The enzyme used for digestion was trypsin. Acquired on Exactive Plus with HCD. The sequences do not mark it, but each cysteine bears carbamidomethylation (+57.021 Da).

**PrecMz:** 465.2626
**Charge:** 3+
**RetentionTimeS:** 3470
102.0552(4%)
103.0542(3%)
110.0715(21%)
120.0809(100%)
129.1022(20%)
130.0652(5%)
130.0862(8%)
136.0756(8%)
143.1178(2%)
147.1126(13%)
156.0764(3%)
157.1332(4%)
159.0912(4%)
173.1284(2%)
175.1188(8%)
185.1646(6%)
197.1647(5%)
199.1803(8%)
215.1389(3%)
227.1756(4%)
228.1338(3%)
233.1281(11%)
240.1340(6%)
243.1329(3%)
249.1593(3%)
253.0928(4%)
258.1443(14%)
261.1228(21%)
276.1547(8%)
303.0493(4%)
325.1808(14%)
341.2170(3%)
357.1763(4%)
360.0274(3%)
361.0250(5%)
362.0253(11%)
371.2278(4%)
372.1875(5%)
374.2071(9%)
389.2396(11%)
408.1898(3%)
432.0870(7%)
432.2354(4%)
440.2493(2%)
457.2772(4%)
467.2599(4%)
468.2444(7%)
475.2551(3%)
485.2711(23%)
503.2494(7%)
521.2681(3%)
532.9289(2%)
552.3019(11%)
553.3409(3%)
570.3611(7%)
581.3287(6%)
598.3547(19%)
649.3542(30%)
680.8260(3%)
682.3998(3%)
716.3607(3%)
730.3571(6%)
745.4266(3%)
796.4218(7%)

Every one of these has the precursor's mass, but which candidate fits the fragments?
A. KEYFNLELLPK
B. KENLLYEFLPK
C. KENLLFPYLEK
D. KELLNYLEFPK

Choice C (KENLLFPYLEK). Matching the b and y ions to the spectrum gives 2 for A, 6 for B, 12 for C and 5 for D.

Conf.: near certain, 99%
Explained peaks:
y1: 147.1126
y2: 276.1547
y3: 389.2396
y4: 552.3019
y5: 649.3542
y5++: 325.1808
y6: 796.4218
b2: 258.1443
b3: 372.1875
b4: 485.2711
b5: 598.3547
b6: 745.4266
y1-H2O: 129.1022
y1-NH3: 130.0862
y3-H2O: 371.2278
b2-H2O: 240.1340
b4-H2O: 467.2599
b4-NH3: 468.2444
b5-NH3: 581.3287
a4: 457.2772
a5: 570.3611
int LL-CO: 199.1803
int LE-CO: 215.1389
int LL: 227.1756
int NL: 228.1338
int PY-CO: 233.1281
int LE: 243.1329
int PY: 261.1228
int NLL: 341.2170
int ENL: 357.1763
int PYL: 374.2071
int FPY: 408.1898
int PYLE: 503.2494
imm E: 102.0552
imm F: 120.0809
imm Y: 136.0756